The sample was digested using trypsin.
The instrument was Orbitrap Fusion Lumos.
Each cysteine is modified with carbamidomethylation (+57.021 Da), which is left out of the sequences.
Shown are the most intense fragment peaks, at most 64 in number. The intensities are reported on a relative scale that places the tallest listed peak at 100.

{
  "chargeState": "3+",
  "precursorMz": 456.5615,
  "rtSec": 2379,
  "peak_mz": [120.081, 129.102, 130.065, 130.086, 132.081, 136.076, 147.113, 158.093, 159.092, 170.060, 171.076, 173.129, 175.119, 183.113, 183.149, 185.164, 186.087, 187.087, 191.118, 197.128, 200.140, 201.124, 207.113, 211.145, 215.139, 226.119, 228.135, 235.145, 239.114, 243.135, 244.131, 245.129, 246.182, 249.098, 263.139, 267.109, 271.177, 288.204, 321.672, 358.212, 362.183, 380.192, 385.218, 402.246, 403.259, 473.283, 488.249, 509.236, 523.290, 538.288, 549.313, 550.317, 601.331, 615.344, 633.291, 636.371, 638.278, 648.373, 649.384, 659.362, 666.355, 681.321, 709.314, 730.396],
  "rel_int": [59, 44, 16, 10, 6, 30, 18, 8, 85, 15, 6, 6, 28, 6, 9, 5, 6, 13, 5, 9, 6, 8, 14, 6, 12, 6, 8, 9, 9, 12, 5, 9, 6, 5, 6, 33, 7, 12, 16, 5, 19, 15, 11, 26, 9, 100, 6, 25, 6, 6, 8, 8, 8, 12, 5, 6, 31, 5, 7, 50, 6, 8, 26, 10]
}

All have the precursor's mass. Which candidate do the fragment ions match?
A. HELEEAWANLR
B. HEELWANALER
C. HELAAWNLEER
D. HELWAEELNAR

Choice A (HELEEAWANLR). Matching the b and y ions to the spectrum gives 11 for A, 3 for B, 4 for C and 4 for D.

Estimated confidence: 0.99
Ions assigned:
175.119 → y(1)
288.204 → y(2)
402.246 → y(3)
473.283 → y(4)
659.362 → y(5)
730.396 → y(6)
267.109 → b(2)
380.192 → b(3)
509.236 → b(4)
638.278 → b(5)
709.314 → b(6)
158.093 → y(1)-NH3
271.177 → y(2)-NH3
385.218 → y(3)-NH3
321.672 → y(5)-NH3++
249.098 → b(2)-H2O
362.183 → b(3)-H2O
239.114 → a(2)
681.321 → a(6)
186.087 → int(AN)
200.140 → int(NL-CO)
215.139 → int(EL-CO)
228.135 → int(NL)
243.135 → int(EL)
159.092 → W immonium